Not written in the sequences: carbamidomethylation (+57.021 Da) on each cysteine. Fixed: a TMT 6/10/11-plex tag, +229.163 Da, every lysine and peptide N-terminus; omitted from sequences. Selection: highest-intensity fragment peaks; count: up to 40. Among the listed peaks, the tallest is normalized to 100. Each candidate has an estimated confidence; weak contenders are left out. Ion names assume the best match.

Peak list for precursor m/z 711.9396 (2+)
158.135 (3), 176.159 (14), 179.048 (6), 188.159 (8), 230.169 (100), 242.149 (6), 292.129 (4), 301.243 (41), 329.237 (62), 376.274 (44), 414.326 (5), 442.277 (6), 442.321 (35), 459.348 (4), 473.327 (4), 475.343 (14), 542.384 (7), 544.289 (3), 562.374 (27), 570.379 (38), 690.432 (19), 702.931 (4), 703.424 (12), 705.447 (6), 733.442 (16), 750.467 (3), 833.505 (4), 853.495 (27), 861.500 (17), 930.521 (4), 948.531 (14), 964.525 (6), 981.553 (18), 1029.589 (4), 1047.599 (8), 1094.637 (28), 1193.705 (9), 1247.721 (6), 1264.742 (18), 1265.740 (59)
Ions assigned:
mz,ion
376.27,y1
475.34,y2
562.37,y3
690.43,y4
853.50,y5
981.55,y6
1094.64,y7
329.24,b1
442.32,b2
570.38,b3
733.44,b4
861.50,b5
948.53,b6
1047.60,b7
964.53,y6-NH3
930.52,b6-H2O
1029.59,b7-H2O
301.24,a1
414.33,a2
542.38,a3
705.45,a4
833.51,a5
702.93,precursor-H2O++
703.42,precursor-NH3++
242.15,int(LQ)
292.13,int(QY)
230.17,intact tag
Interpretation: VLQYQSVK (0.99)
Modifications: only the fixed ones
Monoisotopic mass: 1421.8648 Da
Precursor mass error: -0.1 ppm
Bonds covered: 7 of 7
Taxon: Nematostella vectensis
Neutral mass: 1421.865 Da

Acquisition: This sample is of Nematostella vectensis origin. Recorded for this sample: material: decellularized mesoglea (extracellular matrix). The peptides come from proteins digested with trypsin. The instrument used was Q Exactive.